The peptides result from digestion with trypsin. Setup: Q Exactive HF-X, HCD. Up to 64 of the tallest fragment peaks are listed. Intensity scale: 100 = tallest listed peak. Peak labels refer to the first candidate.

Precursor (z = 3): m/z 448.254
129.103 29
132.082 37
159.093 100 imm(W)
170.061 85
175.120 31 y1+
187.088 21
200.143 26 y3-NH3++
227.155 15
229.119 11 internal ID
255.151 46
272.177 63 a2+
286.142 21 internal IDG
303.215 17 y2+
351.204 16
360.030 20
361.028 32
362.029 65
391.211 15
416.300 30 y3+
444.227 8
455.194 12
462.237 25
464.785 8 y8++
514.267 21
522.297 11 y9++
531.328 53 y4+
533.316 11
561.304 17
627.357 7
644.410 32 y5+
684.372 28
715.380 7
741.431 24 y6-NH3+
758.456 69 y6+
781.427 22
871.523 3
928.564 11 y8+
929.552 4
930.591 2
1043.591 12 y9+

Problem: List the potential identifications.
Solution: WIDGINLDIKR
Probability: 99%
Looks chimeric with: KGFEVPGLYGFK/3 at m/z 447.91, with y3+ 351.204, b4+ 462.237, y4+ 514.267, b5+ 561.304, y5+ 627.357, y6+ 684.372, b7+ 715.380, y7+ 781.427